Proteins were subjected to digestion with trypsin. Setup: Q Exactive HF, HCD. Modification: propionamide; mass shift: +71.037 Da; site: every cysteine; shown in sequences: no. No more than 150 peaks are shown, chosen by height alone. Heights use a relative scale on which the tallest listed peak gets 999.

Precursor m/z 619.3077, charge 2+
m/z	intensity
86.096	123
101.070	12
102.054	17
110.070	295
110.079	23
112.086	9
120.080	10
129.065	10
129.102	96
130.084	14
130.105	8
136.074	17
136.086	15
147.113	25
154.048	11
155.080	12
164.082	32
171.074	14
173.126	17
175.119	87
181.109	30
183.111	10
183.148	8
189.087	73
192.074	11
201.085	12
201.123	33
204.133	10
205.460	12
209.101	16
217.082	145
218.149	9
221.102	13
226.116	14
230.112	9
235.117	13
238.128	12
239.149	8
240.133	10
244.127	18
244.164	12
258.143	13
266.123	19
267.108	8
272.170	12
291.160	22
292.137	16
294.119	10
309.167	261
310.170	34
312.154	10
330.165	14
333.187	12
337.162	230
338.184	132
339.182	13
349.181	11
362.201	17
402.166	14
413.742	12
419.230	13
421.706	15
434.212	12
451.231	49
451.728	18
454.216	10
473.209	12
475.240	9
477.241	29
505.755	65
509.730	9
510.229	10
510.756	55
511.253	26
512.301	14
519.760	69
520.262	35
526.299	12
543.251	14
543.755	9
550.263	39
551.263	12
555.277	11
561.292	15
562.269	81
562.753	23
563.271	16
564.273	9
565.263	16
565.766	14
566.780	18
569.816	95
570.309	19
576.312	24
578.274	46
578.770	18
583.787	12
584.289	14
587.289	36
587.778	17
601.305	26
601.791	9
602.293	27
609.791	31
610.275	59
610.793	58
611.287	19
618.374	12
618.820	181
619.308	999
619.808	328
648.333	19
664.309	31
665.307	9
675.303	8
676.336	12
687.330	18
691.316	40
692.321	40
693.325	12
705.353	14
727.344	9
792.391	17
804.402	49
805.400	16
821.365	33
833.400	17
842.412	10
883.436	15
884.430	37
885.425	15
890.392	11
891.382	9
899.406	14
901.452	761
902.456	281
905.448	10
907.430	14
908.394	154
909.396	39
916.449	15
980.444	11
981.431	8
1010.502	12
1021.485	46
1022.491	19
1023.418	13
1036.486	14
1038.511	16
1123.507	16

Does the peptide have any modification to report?
No, there is none to report.

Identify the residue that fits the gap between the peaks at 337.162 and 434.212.
Observed difference: 97.050. Matching residue: proline (P). Residue mass: 97.053.

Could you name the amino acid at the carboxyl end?
R (arginine).

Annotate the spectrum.
precursor++ 619.308 | y7 901.452 | precursor++ isotope 619.808 | imm(H) 110.070 | y7 isotope 902.456 | a4 309.167 | b4 337.162 | int(ES) 217.082 | y2 338.184 | imm(L/I) 86.096 | y1 175.119 | y4 562.269 | int(ES-CO) 189.087 | y8++ 519.760 | precursor-NH3++ 610.793 | y8-H2O++ 510.756 | y6 804.402 | y7++ 451.231 | y8-NH3 1021.485 | y5 691.316 | y7-NH3 884.430 | y8++ isotope 520.262 | a4 isotope 310.170 | y8-H2O++ isotope 511.253 | y8-NH3 isotope 1022.491 | int(GAH) 266.123 | imm(E) 102.054 | imm(Y) 136.074 | y4 isotope 563.271 | y8 1038.511 | y6 isotope 805.400 | y7-NH3 isotope 885.425 | y7-H2O 883.436 | y10++ isotope 584.289 | int(LES) 330.165 | int(HP) 235.117 | b7 676.336 | a2 101.070 | y10++ 583.787 | b5 434.212 | y9++ 555.277 | b2 129.065 | int(LES-H2O) 312.154 | imm(R-NH3) 112.086 | int(PLESH) 564.273 | int(PLESHY) 727.344 | y3 475.240

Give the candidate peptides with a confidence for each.
#1 AGAHPLESHYR	very strong, 99%

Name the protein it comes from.
Iroquois-class homeodomain protein IRX-2 (IRX2, Q9BZI1), residues 434 to 444.

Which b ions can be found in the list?
b2, b4, b5 and b7.